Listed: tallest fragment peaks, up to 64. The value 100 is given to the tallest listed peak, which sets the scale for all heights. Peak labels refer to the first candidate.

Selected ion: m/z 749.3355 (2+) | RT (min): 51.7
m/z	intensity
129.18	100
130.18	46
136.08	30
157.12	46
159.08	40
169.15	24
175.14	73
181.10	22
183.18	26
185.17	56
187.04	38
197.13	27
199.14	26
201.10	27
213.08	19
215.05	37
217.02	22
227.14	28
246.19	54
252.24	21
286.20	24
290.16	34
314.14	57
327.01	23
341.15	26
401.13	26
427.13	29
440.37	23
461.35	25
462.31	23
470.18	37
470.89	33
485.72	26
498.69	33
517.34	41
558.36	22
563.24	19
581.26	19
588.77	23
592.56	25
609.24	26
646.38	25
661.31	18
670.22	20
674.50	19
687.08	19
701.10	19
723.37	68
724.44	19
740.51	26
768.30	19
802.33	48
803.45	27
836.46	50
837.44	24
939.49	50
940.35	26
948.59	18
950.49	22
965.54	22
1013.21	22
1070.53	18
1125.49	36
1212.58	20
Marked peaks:
129.18,a2
157.12,b2
175.14,y1
246.19,y2
286.20,b3
563.24,y9 2+
609.24,y5
723.37,y6
724.44,y6 13C
740.51,precursor-H2O 2+
836.46,y7
837.44,y7 13C
965.54,y8
1125.49,y9
1212.58,y10
Suggested sequence: GVESC[Carbamidomethyl]ELNFTDAR [99%]
Modifications: carbamidomethylation on C5 | Chemical formula: C61H96N18O24S | Share of listed intensity explained: 30% | Bonds covered: 9 of 12 | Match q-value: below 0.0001 | Source protein: Acyl-CoA dehydrogenase FadE3 (fadE3, I7FI16) | Position in protein: 204-216 | Precursor neutral mass: 1496.656 Da | Stretches of unproven order: G1-V2, F9-D11

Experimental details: The sample was sourced from Mycolicibacterium smegmatis. Whole-cell proteomics of Mycobacterium smegmatis wild type and a nagA deletion mutant grown in 7H9 medium to mid-exponential phase. The study asks how loss of the GlcNAc-6-P deacetylase NagA changes cell wall related protein abundance. Experimental condition: material: whole cells; medium: Middlebrook 7H9; time: mid-exponential phase (OD600 0.8); genotype: wild type. Protein cleavage by trypsin. Measurements were performed with Orbitrap Fusion as the instrument. MS2 resolution: low (0.5 m/z tolerance).